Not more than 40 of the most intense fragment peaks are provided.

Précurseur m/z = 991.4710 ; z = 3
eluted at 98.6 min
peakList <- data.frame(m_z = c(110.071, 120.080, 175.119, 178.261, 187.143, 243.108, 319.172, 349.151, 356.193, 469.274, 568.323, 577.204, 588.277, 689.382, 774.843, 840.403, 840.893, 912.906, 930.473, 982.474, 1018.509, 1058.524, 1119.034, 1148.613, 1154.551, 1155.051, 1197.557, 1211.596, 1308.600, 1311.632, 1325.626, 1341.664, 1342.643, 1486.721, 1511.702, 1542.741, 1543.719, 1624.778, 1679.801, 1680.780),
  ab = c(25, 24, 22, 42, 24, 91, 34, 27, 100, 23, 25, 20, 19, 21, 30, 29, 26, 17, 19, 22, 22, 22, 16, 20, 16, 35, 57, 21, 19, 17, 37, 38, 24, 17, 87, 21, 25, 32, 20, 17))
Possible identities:
#1 TLYHNLEFHYDDFESTTAVLDSINK, tentative, 60%
Fragment matches: Imm-H at 110.07, Imm-F at 120.08, a2+ at 187.14, y6+ at 689.38, b12++ at 774.84, b14++ at 912.91, b8+ at 1018.51, y11+ at 1148.61
Another precursor seems to contribute: NQLIWQSQNNADFFVR, charge 2, m/z 990.49; its peaks: y1+ at 175.12, b2+ at 243.11, b3+ at 356.19, y4+ at 568.32, y8+ at 982.47, y11+ at 1325.63, y12+ at 1511.70

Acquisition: Recorded for this sample: organism: Saccharomyces cerevisiae. Proteolytic enzyme: trypsin. Spectra were acquired by HCD fragmentation.